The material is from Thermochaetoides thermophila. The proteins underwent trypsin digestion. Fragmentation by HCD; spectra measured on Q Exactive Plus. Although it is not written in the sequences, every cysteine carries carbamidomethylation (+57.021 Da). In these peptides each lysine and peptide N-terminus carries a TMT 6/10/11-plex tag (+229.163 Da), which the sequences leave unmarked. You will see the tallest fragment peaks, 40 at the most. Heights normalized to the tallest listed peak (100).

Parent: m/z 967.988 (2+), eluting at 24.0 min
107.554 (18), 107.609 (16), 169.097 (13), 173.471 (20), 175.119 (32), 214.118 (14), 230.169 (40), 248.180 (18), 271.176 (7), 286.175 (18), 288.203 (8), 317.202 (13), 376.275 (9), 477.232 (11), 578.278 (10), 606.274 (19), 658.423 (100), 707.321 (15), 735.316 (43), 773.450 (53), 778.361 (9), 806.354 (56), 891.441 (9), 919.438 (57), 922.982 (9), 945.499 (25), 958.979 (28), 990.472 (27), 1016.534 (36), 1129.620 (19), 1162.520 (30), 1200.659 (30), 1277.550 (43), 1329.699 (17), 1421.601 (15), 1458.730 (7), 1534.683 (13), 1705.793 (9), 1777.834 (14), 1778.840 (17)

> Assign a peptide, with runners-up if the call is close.
#1 SCEEAIAGDN(+0.98)SGLLLR (0.99)

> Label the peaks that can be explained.
y1 = 175.119, y2 = 288.203, y6 = 658.423, y7 = 773.450, y9 = 945.499, y10 = 1016.534, y11 = 1129.620, y12 = 1200.659, y13 = 1329.699, y14 = 1458.730, b1 = 317.202, b2 = 477.232, b3 = 606.274, b4 = 735.316, b5 = 806.354, b6 = 919.438, b7 = 990.472, b9 = 1162.520, b10 = 1277.550, b12 = 1421.601, b13 = 1534.683, y2-NH3 = 271.176, a3 = 578.278, a4 = 707.321, a5 = 778.361, a6 = 891.441, prec-H2O++ = 958.979, intact tag = 230.169

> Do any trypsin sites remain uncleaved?
None.

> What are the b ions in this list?
b1, b2, b3, b4, b5, b6, b7, b9, b10, b12 and b13.